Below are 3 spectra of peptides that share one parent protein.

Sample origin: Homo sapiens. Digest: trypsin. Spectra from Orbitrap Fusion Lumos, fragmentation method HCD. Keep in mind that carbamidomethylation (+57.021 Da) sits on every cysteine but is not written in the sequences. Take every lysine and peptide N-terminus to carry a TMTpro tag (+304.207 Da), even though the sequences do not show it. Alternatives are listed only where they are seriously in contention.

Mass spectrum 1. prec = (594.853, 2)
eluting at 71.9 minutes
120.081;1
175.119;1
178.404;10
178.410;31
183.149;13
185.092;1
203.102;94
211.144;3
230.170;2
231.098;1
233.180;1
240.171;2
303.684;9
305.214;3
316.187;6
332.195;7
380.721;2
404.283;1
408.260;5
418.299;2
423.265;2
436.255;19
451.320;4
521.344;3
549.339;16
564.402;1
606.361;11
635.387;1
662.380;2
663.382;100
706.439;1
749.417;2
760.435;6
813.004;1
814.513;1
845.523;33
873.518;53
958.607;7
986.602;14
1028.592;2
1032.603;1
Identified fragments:
203.102	y2 +PS
316.187	y3 +L
436.255	b1 +M
549.339	b2 +I
606.361	b3 +G
663.382	b4 +G
760.435	b5 +P
873.518	b6 +I
986.602	b7 +L
185.092	y2-H2O
408.260	a1
521.344	a2
635.387	a4
845.523	a6
958.607	a7
183.149	int PI-CO
211.144	int PI
305.214	intact tag
Shortlist: {"MIGGPILPS": "99%"}

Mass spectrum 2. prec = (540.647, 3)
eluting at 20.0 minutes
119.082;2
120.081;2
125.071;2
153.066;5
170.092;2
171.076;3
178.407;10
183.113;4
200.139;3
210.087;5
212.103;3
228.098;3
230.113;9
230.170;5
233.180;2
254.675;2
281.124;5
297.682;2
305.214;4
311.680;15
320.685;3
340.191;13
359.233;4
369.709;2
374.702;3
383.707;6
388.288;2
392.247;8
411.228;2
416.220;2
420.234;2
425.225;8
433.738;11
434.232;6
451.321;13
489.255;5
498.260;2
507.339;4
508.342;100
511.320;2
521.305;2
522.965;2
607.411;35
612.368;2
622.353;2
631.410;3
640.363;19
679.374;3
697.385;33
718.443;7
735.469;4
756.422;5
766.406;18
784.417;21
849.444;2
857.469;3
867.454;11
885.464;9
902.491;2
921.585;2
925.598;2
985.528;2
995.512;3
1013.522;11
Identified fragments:
451.321	y1 +K
508.342	y2 +G
254.675	y2++
607.411	y3 +V
735.469	y4 +Q
392.247	b1 +S
640.363	b3 +FT
697.385	b4 +G
784.417	b5 +S
885.464	b6 +T
1013.522	b7 +Q
718.443	y4-NH3
521.305	b2-H2O
622.353	b3-H2O
679.374	b4-H2O
766.406	b5-H2O
867.454	b6-H2O
995.512	b7-H2O
511.320	a2
612.368	a3
756.422	a5
857.469	a6
985.528	a7
212.103	int TQ-H2O
230.113	int TQ
120.081	imm F
305.214	intact tag
Shortlist: {"SFTGSTQVGK": "99%"}

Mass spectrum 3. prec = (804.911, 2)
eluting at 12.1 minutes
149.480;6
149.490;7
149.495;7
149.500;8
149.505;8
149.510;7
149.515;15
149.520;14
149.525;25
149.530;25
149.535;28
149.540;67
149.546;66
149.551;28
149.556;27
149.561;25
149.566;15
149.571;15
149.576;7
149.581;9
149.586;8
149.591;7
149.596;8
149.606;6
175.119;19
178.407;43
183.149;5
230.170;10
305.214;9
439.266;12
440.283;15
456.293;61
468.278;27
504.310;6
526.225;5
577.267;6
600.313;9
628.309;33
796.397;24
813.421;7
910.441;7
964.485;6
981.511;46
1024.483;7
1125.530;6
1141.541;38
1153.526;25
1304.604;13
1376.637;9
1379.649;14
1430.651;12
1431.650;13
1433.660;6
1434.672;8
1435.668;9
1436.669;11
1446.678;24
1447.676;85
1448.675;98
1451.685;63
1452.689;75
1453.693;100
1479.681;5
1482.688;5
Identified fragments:
175.119	y1 +R
456.293	y4 +PIA
813.421	y7 +NNE
981.511	y9 +PA
1141.541	y10 +C
468.278	b1 +Y
628.309	b2 +C
796.397	b4 +PA
910.441	b5 +N
1024.483	b6 +N
1153.526	b7 +E
439.266	y4-NH3
964.485	y9-NH3
440.283	a1
600.313	a2
1125.530	a7
526.225	int PANNE
305.214	intact tag
Shortlist: {"YCPANNEPIAR": "99%"}

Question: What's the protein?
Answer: Alpha-aminoadipic semialdehyde dehydrogenase (ALDH7A1, P49419).

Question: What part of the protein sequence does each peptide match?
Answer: YCPANNEPIAR (69-79), MIGGPILPS (163-171), SFTGSTQVGK (271-280).

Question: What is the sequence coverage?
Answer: 30 of the 539 residues, or 6%.